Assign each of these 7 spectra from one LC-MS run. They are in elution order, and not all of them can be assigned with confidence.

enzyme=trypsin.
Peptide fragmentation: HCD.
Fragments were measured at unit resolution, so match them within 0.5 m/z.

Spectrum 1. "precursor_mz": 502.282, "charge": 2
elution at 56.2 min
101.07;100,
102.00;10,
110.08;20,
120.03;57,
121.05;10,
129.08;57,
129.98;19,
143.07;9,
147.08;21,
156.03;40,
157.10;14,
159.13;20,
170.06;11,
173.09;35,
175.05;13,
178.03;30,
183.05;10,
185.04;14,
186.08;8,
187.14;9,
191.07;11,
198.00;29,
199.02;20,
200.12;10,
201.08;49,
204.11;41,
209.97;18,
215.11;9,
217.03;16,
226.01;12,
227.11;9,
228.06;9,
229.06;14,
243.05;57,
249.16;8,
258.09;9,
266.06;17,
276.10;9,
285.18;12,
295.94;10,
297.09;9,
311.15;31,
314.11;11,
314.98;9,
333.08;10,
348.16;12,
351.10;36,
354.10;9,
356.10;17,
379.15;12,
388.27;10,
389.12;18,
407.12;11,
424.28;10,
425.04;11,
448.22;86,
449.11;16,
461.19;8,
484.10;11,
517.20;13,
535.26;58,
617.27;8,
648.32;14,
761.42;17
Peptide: (cam)-ANLLSPFGK
Estimated probability: 65%
Not ruled out: n/a
Measured neutral mass: 1002.549 Da
Fragment assignments:
101.07;100 "a1",
102.00;10 "n/a",
110.08;20 "n/a",
120.03;57 "immonium F",
121.05;10 "n/a",
129.08;57 "b1",
129.98;19 "n/a",
143.07;9 "n/a",
147.08;21 "y1",
156.03;40 "n/a",
157.10;14 "n/a",
159.13;20 "n/a",
170.06;11 "n/a",
173.09;35 "n/a",
175.05;13 "n/a",
178.03;30 "n/a",
183.05;10 "n/a",
185.04;14 "n/a",
186.08;8 "n/a",
187.14;9 "n/a",
191.07;11 "n/a",
198.00;29 "n/a",
199.02;20 "n/a",
200.12;10 "n/a",
201.08;49 "n/a",
204.11;41 "y2",
209.97;18 "n/a",
215.11;9 "a2",
217.03;16 "n/a",
226.01;12 "b2-NH3",
227.11;9 "n/a",
228.06;9 "n/a",
229.06;14 "n/a",
243.05;57 "b2",
249.16;8 "n/a",
258.09;9 "n/a",
266.06;17 "n/a",
276.10;9 "n/a",
285.18;12 "n/a",
295.94;10 "n/a",
297.09;9 "n/a",
311.15;31 "n/a",
314.11;11 "n/a",
314.98;9 "n/a",
333.08;10 "n/a",
348.16;12 "n/a",
351.10;36 "y3",
354.10;9 "n/a",
356.10;17 "b3",
379.15;12 "n/a",
388.27;10 "n/a",
389.12;18 "n/a",
407.12;11 "n/a",
424.28;10 "n/a",
425.04;11 "n/a",
448.22;86 "y4",
449.11;16 "y4 M+1",
461.19;8 "n/a",
484.10;11 "n/a",
517.20;13 "n/a",
535.26;58 "y5",
617.27;8 "n/a",
648.32;14 "y6",
761.42;17 "y7"

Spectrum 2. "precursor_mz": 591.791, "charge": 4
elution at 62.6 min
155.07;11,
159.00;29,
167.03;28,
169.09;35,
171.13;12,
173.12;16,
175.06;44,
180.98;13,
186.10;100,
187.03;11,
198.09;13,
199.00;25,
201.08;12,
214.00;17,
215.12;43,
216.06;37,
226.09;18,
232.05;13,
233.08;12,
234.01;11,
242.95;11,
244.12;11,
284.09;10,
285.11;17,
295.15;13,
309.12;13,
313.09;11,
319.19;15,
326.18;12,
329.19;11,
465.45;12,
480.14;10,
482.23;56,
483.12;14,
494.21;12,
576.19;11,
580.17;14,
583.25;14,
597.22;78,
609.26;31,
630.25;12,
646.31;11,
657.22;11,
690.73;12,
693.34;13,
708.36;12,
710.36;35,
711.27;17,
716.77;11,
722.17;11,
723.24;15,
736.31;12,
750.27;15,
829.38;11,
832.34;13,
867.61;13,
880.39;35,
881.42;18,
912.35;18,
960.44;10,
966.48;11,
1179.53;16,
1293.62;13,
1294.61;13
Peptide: NVAC(cam)WFVH(cam)NNGQGLIDGIHR
Estimated probability: 70%
Not ruled out: n/a
Measured neutral mass: 2363.135 Da
Fragment assignments:
155.07;11 "n/a",
159.00;29 "immonium W",
167.03;28 "n/a",
169.09;35 "n/a",
171.13;12 "n/a",
173.12;16 "n/a",
175.06;44 "y1",
180.98;13 "n/a",
186.10;100 "a2",
187.03;11 "n/a",
198.09;13 "n/a",
199.00;25 "n/a",
201.08;12 "n/a",
214.00;17 "b2",
215.12;43 "n/a",
216.06;37 "n/a",
226.09;18 "n/a",
232.05;13 "n/a",
233.08;12 "n/a",
234.01;11 "n/a",
242.95;11 "n/a",
244.12;11 "n/a",
284.09;10 "n/a",
285.11;17 "b3",
295.15;13 "n/a",
309.12;13 "n/a",
313.09;11 "n/a",
319.19;15 "n/a",
326.18;12 "n/a",
329.19;11 "n/a",
465.45;12 "n/a",
480.14;10 "n/a",
482.23;56 "y4",
483.12;14 "y4 M+1",
494.21;12 "n/a",
576.19;11 "n/a",
580.17;14 "n/a",
583.25;14 "n/a",
597.22;78 "y5",
609.26;31 "n/a",
630.25;12 "n/a",
646.31;11 "n/a",
657.22;11 "n/a",
690.73;12 "n/a",
693.34;13 "y6-NH3",
708.36;12 "n/a",
710.36;35 "y6",
711.27;17 "y6 M+1",
716.77;11 "n/a",
722.17;11 "n/a",
723.24;15 "n/a",
736.31;12 "n/a",
750.27;15 "a6",
829.38;11 "n/a",
832.34;13 "n/a",
867.61;13 "y15++",
880.39;35 "y8",
881.42;18 "y8 M+1",
912.35;18 "n/a",
960.44;10 "y16++",
966.48;11 "n/a",
1179.53;16 "y11",
1293.62;13 "y12",
1294.61;13 "y12 M+1"

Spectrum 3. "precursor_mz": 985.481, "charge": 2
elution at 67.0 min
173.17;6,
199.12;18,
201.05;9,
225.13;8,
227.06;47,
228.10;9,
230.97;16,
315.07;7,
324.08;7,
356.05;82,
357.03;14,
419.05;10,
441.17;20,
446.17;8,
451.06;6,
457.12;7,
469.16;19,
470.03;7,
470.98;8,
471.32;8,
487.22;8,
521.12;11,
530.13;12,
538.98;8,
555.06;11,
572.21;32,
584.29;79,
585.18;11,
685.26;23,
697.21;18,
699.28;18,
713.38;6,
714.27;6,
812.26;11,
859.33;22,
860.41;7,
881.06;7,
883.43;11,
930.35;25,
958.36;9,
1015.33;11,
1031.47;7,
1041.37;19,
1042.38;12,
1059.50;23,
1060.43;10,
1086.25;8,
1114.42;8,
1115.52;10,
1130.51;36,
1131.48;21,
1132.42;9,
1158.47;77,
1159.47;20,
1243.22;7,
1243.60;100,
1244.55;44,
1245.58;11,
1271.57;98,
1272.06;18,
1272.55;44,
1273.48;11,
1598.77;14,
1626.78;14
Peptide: not identified
Measured neutral mass: 1968.947 Da

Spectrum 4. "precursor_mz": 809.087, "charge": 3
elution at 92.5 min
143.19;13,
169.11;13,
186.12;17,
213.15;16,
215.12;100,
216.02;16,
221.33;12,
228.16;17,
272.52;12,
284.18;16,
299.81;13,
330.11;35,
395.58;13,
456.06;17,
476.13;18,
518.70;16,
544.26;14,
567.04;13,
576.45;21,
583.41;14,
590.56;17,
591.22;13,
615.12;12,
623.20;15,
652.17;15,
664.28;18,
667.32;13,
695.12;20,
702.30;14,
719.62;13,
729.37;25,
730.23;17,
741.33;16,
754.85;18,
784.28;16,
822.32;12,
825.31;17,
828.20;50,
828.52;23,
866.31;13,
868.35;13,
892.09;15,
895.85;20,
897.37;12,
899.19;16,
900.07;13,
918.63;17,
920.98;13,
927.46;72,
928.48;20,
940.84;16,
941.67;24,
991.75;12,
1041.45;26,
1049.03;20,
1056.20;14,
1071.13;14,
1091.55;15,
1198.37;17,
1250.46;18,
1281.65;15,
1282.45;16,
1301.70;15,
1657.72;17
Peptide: REEEANVVLTGTVEEILNVDPV
Estimated probability: 90%
Not ruled out: n/a
Mods: none
Formula: C104H173N27O39
Cleavages seen: 7 of 21
Measured neutral mass: 2424.239 Da
Fragment assignments:
143.19;13 "n/a",
169.11;13 "n/a",
186.12;17 "n/a",
213.15;16 "n/a",
215.12;100 "y2",
216.02;16 "n/a",
221.33;12 "n/a",
228.16;17 "n/a",
272.52;12 "b4++",
284.18;16 "n/a",
299.81;13 "n/a",
330.11;35 "y3",
395.58;13 "n/a",
456.06;17 "n/a",
476.13;18 "n/a",
518.70;16 "n/a",
544.26;14 "b4",
567.04;13 "n/a",
576.45;21 "n/a",
583.41;14 "n/a",
590.56;17 "n/a",
591.22;13 "n/a",
615.12;12 "b5",
623.20;15 "n/a",
652.17;15 "n/a",
664.28;18 "n/a",
667.32;13 "n/a",
695.12;20 "n/a",
702.30;14 "n/a",
719.62;13 "n/a",
729.37;25 "b6",
730.23;17 "n/a",
741.33;16 "n/a",
754.85;18 "n/a",
784.28;16 "n/a",
822.32;12 "n/a",
825.31;17 "n/a",
828.20;50 "b7",
828.52;23 "n/a",
866.31;13 "n/a",
868.35;13 "n/a",
892.09;15 "n/a",
895.85;20 "n/a",
897.37;12 "n/a",
899.19;16 "n/a",
900.07;13 "n/a",
918.63;17 "n/a",
920.98;13 "n/a",
927.46;72 "b8",
928.48;20 "b8 M+1",
940.84;16 "n/a",
941.67;24 "n/a",
991.75;12 "n/a",
1041.45;26 "n/a",
1049.03;20 "b19++",
1056.20;14 "n/a",
1071.13;14 "n/a",
1091.55;15 "n/a",
1198.37;17 "n/a",
1250.46;18 "n/a",
1281.65;15 "b12-H2O",
1282.45;16 "b12-H2O M+1",
1301.70;15 "n/a",
1657.72;17 "n/a"

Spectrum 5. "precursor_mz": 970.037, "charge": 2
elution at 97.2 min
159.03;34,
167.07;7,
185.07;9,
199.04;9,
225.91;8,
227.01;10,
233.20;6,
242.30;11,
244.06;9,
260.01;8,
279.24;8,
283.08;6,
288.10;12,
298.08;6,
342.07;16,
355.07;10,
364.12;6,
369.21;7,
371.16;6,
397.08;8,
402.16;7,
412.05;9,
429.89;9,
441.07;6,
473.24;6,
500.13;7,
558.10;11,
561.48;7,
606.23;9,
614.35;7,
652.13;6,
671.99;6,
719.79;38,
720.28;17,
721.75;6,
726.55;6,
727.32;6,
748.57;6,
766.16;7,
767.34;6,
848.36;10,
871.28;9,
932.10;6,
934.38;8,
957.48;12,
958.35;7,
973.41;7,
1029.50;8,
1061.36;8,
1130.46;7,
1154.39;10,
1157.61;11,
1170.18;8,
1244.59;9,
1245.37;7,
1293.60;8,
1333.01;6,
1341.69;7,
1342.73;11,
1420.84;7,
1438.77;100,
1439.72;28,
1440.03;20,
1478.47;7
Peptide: (carb)-VTWAPPSSIELTNLLVR
Estimated probability: 85%
Not ruled out: n/a
Mods: carbamylation on the N-terminus
Formula: C88H143N23O26
Cleavages seen: 7 of 16
Measured neutral mass: 1938.059 Da
Fragment assignments:
159.03;34 "immonium W",
167.07;7 "n/a",
185.07;9 "n/a",
199.04;9 "n/a",
225.91;8 "b2-H2O",
227.01;10 "b2-NH3",
233.20;6 "n/a",
242.30;11 "n/a",
244.06;9 "b2",
260.01;8 "n/a",
279.24;8 "n/a",
283.08;6 "n/a",
288.10;12 "n/a",
298.08;6 "n/a",
342.07;16 "n/a",
355.07;10 "n/a",
364.12;6 "n/a",
369.21;7 "y3-H2O",
371.16;6 "n/a",
397.08;8 "n/a",
402.16;7 "a3",
412.05;9 "b3-H2O",
429.89;9 "n/a",
441.07;6 "n/a",
473.24;6 "a4",
500.13;7 "n/a",
558.10;11 "n/a",
561.48;7 "n/a",
606.23;9 "n/a",
614.35;7 "y5",
652.13;6 "n/a",
671.99;6 "n/a",
719.79;38 "y13++",
720.28;17 "n/a",
721.75;6 "n/a",
726.55;6 "n/a",
727.32;6 "n/a",
748.57;6 "n/a",
766.16;7 "n/a",
767.34;6 "n/a",
848.36;10 "y15++",
871.28;9 "n/a",
932.10;6 "n/a",
934.38;8 "n/a",
957.48;12 "y8",
958.35;7 "y8 M+1",
973.41;7 "n/a",
1029.50;8 "n/a",
1061.36;8 "n/a",
1130.46;7 "n/a",
1154.39;10 "n/a",
1157.61;11 "y10",
1170.18;8 "n/a",
1244.59;9 "y11",
1245.37;7 "n/a",
1293.60;8 "n/a",
1333.01;6 "n/a",
1341.69;7 "y12",
1342.73;11 "n/a",
1420.84;7 "y13-H2O",
1438.77;100 "y13",
1439.72;28 "n/a",
1440.03;20 "n/a",
1478.47;7 "n/a"

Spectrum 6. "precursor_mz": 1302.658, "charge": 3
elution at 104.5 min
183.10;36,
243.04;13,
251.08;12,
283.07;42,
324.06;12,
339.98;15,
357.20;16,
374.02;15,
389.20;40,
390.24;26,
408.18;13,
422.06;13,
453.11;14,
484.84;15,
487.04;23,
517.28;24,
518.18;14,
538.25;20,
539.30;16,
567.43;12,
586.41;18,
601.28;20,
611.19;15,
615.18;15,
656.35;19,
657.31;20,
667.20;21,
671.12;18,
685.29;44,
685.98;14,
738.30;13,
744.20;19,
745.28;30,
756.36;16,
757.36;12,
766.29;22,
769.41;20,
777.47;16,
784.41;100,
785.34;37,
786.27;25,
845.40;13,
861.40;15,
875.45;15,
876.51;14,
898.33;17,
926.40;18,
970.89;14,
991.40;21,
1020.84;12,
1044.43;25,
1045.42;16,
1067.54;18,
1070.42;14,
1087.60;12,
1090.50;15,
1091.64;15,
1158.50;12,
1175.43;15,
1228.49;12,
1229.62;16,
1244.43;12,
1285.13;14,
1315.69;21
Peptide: LHTDAFVPGQPFELQFLVLENEYQVFVNNKPIC(cam)
Estimated probability: 90%
Not ruled out: n/a
Mods: carbamidomethylation on C33
Formula: C182H269N43O51S
Cleavages seen: 11 of 32
Measured neutral mass: 3904.952 Da
Fragment assignments:
183.10;36 "n/a",
243.04;13 "n/a",
251.08;12 "b2",
283.07;42 "n/a",
324.06;12 "n/a",
339.98;15 "n/a",
357.20;16 "n/a",
374.02;15 "n/a",
389.20;40 "y3",
390.24;26 "n/a",
408.18;13 "n/a",
422.06;13 "n/a",
453.11;14 "n/a",
484.84;15 "n/a",
487.04;23 "n/a",
517.28;24 "y4",
518.18;14 "n/a",
538.25;20 "b5",
539.30;16 "n/a",
567.43;12 "n/a",
586.41;18 "n/a",
601.28;20 "n/a",
611.19;15 "n/a",
615.18;15 "n/a",
656.35;19 "n/a",
657.31;20 "a6",
667.20;21 "n/a",
671.12;18 "n/a",
685.29;44 "b6",
685.98;14 "n/a",
738.30;13 "n/a",
744.20;19 "n/a",
745.28;30 "y6",
756.36;16 "a7 or y12++",
757.36;12 "n/a",
766.29;22 "n/a",
769.41;20 "n/a",
777.47;16 "n/a",
784.41;100 "b7",
785.34;37 "b7 M+1",
786.27;25 "n/a",
845.40;13 "n/a",
861.40;15 "n/a",
875.45;15 "n/a",
876.51;14 "n/a",
898.33;17 "n/a",
926.40;18 "n/a",
970.89;14 "b17++",
991.40;21 "y8",
1020.84;12 "b18++",
1044.43;25 "n/a",
1045.42;16 "n/a",
1067.54;18 "n/a",
1070.42;14 "n/a",
1087.60;12 "n/a",
1090.50;15 "y9",
1091.64;15 "n/a",
1158.50;12 "n/a",
1175.43;15 "n/a",
1228.49;12 "n/a",
1229.62;16 "n/a",
1244.43;12 "n/a",
1285.13;14 "n/a",
1315.69;21 "n/a"

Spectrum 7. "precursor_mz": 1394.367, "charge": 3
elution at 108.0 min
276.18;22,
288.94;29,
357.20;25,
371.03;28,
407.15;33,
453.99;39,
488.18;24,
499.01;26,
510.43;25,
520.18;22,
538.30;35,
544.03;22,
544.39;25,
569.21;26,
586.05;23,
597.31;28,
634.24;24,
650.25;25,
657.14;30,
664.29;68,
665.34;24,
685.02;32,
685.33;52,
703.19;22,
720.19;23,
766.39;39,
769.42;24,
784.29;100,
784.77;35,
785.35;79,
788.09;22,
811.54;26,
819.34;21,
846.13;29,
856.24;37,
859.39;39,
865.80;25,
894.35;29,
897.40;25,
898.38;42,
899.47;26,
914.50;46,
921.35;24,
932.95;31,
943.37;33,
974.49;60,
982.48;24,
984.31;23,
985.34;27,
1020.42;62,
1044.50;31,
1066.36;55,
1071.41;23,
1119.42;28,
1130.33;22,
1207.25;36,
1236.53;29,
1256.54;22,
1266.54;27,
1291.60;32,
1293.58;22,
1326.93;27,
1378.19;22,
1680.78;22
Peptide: LHTDAFVPGQPFELQFLVLENEYQVFVNNKPIC(cam)QF
Estimated probability: 90%
Not ruled out: n/a
Mods: carbamidomethylation on C33
Formula: C196H286N46O54S
Cleavages seen: 13 of 34
Measured neutral mass: 4180.079 Da
Fragment assignments:
276.18;22 "y2-H2O",
288.94;29 "n/a",
357.20;25 "n/a",
371.03;28 "n/a",
407.15;33 "n/a",
453.99;39 "y3",
488.18;24 "n/a",
499.01;26 "n/a",
510.43;25 "n/a",
520.18;22 "b5-H2O",
538.30;35 "b5",
544.03;22 "n/a",
544.39;25 "n/a",
569.21;26 "n/a",
586.05;23 "n/a",
597.31;28 "n/a",
634.24;24 "n/a",
650.25;25 "n/a",
657.14;30 "n/a",
664.29;68 "y5",
665.34;24 "y5 M+1",
685.02;32 "n/a",
685.33;52 "b6",
703.19;22 "n/a",
720.19;23 "b13++",
766.39;39 "b7-H2O",
769.42;24 "n/a",
784.29;100 "b7",
784.77;35 "n/a",
785.35;79 "n/a",
788.09;22 "n/a",
811.54;26 "n/a",
819.34;21 "n/a",
846.13;29 "n/a",
856.24;37 "n/a",
859.39;39 "n/a",
865.80;25 "n/a",
894.35;29 "n/a",
897.40;25 "n/a",
898.38;42 "n/a",
899.47;26 "n/a",
914.50;46 "b16++",
921.35;24 "n/a",
932.95;31 "n/a",
943.37;33 "n/a",
974.49;60 "n/a",
982.48;24 "n/a",
984.31;23 "n/a",
985.34;27 "n/a",
1020.42;62 "y8",
1044.50;31 "n/a",
1066.36;55 "b10",
1071.41;23 "y17++",
1119.42;28 "y9",
1130.33;22 "n/a",
1207.25;36 "n/a",
1236.53;29 "n/a",
1256.54;22 "n/a",
1266.54;27 "y10",
1291.60;32 "n/a",
1293.58;22 "b12-NH3",
1326.93;27 "n/a",
1378.19;22 "n/a",
1680.78;22 "b15"